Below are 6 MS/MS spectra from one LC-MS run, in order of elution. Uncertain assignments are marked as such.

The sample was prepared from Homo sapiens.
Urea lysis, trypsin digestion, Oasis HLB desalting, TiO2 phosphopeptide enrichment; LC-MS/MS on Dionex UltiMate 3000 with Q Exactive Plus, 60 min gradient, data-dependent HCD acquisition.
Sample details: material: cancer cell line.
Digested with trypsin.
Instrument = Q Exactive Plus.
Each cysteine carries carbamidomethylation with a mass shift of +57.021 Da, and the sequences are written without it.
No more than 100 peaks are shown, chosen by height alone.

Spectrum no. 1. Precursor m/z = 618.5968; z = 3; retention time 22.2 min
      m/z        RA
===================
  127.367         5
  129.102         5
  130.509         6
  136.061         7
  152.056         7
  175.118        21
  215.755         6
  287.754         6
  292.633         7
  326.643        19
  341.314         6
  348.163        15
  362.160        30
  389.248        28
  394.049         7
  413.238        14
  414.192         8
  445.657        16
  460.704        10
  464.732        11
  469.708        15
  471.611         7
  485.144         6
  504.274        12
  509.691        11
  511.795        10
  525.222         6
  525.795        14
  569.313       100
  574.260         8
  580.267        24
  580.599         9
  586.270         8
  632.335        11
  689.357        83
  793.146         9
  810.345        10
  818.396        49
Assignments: y6 689.36; y7 818.40; b7-H3PO4++ 362.16; y3 389.25; y1 175.12; b6-H3PO4++ 326.64; b8-H2O++ 445.66; b9-H3PO4++ 469.71; y4 504.27; y5 632.34; b9-H2O++ 509.69; y8-H2O++ 464.73; b8-H3PO4 810.35
Shortlist:
1. DSSRHS[Phospho]ASQEGQDTIR: tentative
2. DSS[Phospho]RHSASQEGQDTIR: doubtful
3. DS[Phospho]SRHSASQEGQDTIR: doubtful
Same sequence; the site is what is uncertain.
Protein match: Filaggrin (FLG, P20930) | Organism: Homo sapiens | Measured neutral mass: 1852.769 Da

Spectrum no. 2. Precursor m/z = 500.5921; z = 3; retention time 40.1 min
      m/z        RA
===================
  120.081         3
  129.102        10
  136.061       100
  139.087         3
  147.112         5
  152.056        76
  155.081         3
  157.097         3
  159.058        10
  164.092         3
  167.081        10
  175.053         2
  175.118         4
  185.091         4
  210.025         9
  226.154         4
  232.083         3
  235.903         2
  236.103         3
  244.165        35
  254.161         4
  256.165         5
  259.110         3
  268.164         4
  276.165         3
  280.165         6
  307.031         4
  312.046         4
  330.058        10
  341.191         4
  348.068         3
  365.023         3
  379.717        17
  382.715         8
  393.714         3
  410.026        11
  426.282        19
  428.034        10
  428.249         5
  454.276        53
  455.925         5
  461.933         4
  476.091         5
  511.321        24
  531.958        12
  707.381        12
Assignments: b4 454.28; y2 244.17; y5 511.32; a4 426.28; b7-H3PO4 707.38; y1-H2O 129.10; y8-H3PO4++ 382.72; y5++ 256.17; y1 147.11; b2 254.16; b3 341.19; internal PGL 268.16; y2-H2O 226.15; b5++ 276.17
Shortlist:
1. RPSLPSS[Phospho]PSPGLPK: leaning
2. RPSLPSSPS[Phospho]PGLPK: doubtful
3. RPSLPS[Phospho]SPSPGLPK: doubtful
Same sequence; the site is what is uncertain.
Protein match: Transforming growth factor beta-1-induced transcript 1 protein (TGFB1I1, O43294) | Organism: Homo sapiens | Measured neutral mass: 1498.754 Da

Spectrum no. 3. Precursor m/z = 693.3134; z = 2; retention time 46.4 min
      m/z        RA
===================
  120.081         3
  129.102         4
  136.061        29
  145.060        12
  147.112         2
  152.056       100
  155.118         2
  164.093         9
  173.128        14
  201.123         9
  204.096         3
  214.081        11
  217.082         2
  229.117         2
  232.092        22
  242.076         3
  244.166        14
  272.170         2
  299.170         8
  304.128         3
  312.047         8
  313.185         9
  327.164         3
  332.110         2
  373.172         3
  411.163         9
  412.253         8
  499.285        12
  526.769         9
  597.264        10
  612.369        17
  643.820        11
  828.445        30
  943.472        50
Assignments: y9-H3PO4 943.47; y8-H3PO4 828.45; b3 232.09; y6-H3PO4 612.37; y2 244.17; internal SL-CO 173.13; y5-H3PO4 499.29; b2 145.06; b3-H2O 214.08; y5 597.26; y3-H3PO4 313.19; y3 411.16; internal SL 201.12; y4-H3PO4 412.25; y1-H2O 129.10; b4-H2O 327.16; internal GSLD 373.17; a3 204.10; internal LD 229.12; internal DSE 332.11; y1 147.11; internal SE 217.08
Shortlist:
1. SGSLDSELSVS[Phospho]PK: confident
Error: -0.0 ppm | Backbone bonds with an ion: 6 of 12 | Protein match: A-kinase anchor protein 13 (AKAP13, Q12802) | Organism: Homo sapiens | Measured neutral mass: 1384.612 Da

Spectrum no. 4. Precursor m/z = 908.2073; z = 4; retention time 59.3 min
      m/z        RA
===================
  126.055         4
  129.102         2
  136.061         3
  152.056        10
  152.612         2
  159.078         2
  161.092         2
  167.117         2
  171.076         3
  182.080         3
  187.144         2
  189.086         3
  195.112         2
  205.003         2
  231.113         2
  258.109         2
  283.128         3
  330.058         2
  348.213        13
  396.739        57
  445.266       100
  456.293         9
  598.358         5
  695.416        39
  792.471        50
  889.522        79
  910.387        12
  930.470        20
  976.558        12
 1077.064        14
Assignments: y9++ 445.27; y9 889.52; y8++ 396.74; y8 792.47; y7 695.42; b17-H3PO4++ 930.47; b20-H3PO4++ 1077.06; y7++ 348.21; y10 976.56; y4 456.29; y6 598.36; internal TS-H2O 171.08; internal TS 189.09; internal PP 195.11; a2 187.14; internal TS-CO 161.09; internal PP-CO 167.12
Shortlist:
1. LTS[Phospho]GKLSGINEIPRPFS[Phospho]PPVTSNTSPPPAAPLAR: doubtful
2. LT[Phospho]SGKLSGINEIPRPFS[Phospho]PPVTSNTSPPPAAPLAR: doubtful
3. LTSGKLS[Phospho]GINEIPRPFS[Phospho]PPVTSNTSPPPAAPLAR: doubtful
Same sequence; the site is what is uncertain.
Measured neutral mass: 3628.800 Da

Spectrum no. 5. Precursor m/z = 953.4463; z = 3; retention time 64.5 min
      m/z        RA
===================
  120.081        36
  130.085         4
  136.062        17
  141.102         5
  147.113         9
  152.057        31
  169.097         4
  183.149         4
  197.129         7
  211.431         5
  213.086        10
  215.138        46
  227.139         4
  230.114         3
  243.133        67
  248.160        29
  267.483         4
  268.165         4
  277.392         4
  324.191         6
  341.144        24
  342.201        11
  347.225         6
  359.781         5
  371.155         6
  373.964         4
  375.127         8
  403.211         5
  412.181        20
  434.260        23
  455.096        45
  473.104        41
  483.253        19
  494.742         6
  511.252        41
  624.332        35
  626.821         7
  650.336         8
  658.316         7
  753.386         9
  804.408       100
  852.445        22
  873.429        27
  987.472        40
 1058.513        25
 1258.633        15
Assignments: y8 804.41; b2 243.13; a2 215.14; internal PDQAV 511.25; y10-H3PO4 987.47; imm F 120.08; internal PDQAVI 624.33; y2 248.16; y9-H3PO4 873.43; y11-H3PO4 1058.51; internal PDQ 341.14; y4 434.26; b8 852.45; internal PDQA 412.18; y13-H3PO4 1258.63; b3 342.20; internal PD 213.09; y1 147.11; y6 650.34; internal VP 197.13; b3-H2O 324.19; internal PGSE 371.16; y3 347.23; y1-NH3 130.09
Shortlist:
1. ELVPDQAVISDSTFSLANS[Phospho]PGSESVTK: confident
Error: -3.5 ppm | Backbone bonds with an ion: 9 of 26 | Protein match: A-kinase anchor protein 13 (AKAP13, Q12802) | Organism: Homo sapiens | Measured neutral mass: 2857.317 Da

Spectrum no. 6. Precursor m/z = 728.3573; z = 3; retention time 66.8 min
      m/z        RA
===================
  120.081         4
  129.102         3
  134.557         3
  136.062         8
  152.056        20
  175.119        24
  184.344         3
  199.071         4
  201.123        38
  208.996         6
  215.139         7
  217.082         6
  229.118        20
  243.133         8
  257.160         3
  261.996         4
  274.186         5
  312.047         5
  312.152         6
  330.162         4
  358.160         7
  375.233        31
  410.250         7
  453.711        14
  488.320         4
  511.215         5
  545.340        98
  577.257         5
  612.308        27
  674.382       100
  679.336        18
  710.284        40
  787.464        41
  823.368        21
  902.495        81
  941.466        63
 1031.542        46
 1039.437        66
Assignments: y6 674.38; y5 545.34; y8 902.50; b9 1039.44; b9-H3PO4 941.47; y9 1031.54; y7 787.46; b6 710.28; internal LS 201.12; y3 375.23; b6-H3PO4 612.31; y1 175.12; b7 823.37; internal DL 229.12; b8-H2O++ 453.71; internal LE 243.13; internal DLE 358.16; b4-H3PO4 410.25; internal LT 215.14; internal TD 217.08; b5-H2O 577.26; b9-H2O++ 511.22; y2 274.19; y4 488.32; internal TD-H2O 199.07; y2-NH3 257.16
Shortlist:
1. RAS[Phospho]LSDLTDLEDIEGLTVR: fairly confident
2. RASLS[Phospho]DLTDLEDIEGLTVR: doubtful
Same sequence; the site is what is uncertain.
Error: -0.8 ppm | Backbone bonds with an ion: 12 of 18 | Protein match: E3 ubiquitin-protein ligase rififylin (RFFL, Q8WZ73) | Organism: Homo sapiens | Measured neutral mass: 2182.050 Da